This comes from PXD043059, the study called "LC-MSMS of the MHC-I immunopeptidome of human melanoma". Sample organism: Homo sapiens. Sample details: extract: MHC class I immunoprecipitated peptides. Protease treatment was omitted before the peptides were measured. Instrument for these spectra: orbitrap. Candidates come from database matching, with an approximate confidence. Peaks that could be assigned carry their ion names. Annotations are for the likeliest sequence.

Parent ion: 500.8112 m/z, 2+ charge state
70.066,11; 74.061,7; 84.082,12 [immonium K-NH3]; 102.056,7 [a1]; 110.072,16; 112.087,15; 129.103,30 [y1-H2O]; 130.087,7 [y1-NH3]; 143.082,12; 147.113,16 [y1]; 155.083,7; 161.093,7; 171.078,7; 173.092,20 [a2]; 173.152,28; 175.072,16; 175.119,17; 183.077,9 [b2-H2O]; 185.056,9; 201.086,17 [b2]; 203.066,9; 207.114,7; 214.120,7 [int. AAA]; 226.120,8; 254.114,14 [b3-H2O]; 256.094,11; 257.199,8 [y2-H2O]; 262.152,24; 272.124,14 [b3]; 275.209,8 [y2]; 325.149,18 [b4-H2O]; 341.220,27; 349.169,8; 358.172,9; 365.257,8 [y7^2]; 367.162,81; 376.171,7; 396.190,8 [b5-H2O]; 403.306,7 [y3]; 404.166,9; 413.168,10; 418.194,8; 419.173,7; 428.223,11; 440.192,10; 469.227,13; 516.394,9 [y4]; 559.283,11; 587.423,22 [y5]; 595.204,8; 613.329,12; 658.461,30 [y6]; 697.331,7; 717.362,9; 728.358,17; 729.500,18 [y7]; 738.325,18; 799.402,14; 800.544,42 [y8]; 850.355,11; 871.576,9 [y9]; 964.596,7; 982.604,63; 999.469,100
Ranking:
#1 EAAAAALKKK (prob. 0.99)
Modifications: none
Chemical formula: C44H81N13O13
Theoretical neutral mass: 999.6077 Da
Mass error: +0.2 ppm
Share of listed intensity explained: 33%
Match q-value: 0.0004
Species: Homo sapiens
Measured neutral mass: 999.608 Da
Order taken from the database: none